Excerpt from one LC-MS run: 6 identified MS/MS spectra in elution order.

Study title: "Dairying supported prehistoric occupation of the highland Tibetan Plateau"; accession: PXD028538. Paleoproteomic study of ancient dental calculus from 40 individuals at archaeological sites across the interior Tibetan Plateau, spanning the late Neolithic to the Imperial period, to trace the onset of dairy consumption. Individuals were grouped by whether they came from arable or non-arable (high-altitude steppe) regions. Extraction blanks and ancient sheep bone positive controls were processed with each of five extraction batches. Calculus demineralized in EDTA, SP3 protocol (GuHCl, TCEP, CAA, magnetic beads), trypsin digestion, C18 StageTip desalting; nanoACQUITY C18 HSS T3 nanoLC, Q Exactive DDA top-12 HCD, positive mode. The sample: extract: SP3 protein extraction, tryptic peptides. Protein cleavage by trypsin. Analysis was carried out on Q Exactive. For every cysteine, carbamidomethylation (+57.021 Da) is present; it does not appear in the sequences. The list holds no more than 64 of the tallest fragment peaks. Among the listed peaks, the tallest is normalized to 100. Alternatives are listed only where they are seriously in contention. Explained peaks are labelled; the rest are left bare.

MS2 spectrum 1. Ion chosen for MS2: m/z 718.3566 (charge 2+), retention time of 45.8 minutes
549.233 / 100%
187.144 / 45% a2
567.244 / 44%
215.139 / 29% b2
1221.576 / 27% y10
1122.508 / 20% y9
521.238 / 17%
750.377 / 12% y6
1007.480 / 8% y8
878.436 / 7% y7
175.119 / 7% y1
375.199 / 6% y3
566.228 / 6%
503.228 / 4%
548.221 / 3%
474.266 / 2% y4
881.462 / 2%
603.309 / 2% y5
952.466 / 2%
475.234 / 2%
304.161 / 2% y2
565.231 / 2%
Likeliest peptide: TIVDQ(deam)QFEVAQ(deam)R
Conf.: 0.98
Molecular formula: C62H98N16O23

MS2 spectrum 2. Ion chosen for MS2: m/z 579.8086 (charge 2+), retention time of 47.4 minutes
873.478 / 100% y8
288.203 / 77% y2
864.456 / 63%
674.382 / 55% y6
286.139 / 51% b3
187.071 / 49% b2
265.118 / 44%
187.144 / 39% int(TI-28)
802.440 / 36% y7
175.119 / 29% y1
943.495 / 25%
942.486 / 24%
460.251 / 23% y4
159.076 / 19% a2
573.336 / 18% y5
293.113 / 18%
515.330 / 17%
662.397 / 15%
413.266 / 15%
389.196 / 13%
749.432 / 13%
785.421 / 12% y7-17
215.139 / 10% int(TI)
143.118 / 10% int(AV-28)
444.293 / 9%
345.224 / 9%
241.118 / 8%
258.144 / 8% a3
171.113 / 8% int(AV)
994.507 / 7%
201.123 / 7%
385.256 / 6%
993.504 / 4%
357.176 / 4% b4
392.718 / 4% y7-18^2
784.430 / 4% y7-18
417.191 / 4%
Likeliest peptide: DAVAQTIGN(deam)LR
Conf.: 0.99
Molecular formula: C48H83N15O18

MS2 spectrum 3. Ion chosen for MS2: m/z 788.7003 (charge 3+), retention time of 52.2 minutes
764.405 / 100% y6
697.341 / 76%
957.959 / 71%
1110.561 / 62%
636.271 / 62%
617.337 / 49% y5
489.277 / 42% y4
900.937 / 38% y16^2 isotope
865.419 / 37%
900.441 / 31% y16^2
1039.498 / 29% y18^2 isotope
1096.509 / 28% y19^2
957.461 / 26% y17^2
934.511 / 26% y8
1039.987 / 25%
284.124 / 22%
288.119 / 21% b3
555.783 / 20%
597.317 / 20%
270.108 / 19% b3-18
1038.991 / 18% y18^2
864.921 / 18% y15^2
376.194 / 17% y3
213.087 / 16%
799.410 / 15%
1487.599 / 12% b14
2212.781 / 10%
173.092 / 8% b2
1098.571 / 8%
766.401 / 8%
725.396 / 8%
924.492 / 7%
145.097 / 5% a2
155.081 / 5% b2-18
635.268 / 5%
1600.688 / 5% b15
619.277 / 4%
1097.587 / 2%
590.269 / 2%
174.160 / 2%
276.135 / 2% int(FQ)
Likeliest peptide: ATN(deam)YNAGDRSTDYGIFQINSR
Conf.: 0.99
Molecular formula: C100H150N30O37

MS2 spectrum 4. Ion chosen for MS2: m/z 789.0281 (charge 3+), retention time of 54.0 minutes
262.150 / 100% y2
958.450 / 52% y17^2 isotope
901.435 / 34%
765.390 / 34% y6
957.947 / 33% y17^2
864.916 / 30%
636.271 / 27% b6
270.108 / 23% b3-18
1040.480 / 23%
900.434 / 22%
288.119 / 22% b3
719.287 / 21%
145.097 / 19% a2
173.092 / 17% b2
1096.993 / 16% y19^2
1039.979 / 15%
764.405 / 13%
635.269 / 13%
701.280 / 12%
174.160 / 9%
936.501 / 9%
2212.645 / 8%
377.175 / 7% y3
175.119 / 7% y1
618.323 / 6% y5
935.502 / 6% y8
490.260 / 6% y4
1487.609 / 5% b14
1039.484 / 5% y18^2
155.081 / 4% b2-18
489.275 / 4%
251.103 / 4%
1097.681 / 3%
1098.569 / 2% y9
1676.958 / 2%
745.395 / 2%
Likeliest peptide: ATN(deam)YNAGDRSTDYGIFQIN(deam)SR
Conf.: 0.95
Molecular formula: C100H149N29O38

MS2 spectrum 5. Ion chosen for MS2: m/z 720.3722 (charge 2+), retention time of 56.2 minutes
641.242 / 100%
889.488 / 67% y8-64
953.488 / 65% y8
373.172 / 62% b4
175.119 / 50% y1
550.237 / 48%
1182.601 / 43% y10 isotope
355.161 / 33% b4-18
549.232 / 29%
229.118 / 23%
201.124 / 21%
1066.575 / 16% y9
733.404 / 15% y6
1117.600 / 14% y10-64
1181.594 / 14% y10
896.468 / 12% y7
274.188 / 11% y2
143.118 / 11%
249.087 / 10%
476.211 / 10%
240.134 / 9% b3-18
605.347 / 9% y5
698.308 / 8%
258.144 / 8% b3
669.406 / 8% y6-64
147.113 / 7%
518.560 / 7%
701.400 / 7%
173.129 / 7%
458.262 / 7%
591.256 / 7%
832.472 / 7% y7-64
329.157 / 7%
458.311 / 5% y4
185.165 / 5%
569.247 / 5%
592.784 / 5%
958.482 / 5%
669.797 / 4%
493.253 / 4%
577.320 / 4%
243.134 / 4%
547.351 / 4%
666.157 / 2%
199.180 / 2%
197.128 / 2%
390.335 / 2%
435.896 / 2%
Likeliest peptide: SGIDLGYQM(ox)LAVR at M+1
Conf.: 0.99
Molecular formula: C62H103N17O20S

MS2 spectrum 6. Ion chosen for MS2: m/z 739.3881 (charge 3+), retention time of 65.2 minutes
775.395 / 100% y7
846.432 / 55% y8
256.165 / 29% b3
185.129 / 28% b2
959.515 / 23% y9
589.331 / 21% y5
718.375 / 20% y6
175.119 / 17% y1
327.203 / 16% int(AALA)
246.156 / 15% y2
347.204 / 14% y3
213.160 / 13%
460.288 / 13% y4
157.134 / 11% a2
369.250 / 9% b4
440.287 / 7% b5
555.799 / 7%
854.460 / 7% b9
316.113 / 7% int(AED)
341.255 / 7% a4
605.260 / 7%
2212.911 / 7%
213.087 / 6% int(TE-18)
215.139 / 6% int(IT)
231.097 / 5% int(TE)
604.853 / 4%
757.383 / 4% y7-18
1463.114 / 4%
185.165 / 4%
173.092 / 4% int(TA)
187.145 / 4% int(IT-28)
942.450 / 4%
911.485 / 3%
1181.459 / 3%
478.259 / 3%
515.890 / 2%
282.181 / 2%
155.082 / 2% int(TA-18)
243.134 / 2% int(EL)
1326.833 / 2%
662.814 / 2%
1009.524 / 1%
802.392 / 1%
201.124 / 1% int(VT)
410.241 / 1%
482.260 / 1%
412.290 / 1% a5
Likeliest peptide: LAALAAEDVTATELAGEEITAR at M+1
Conf.: 0.99
Molecular formula: C94H159N25O36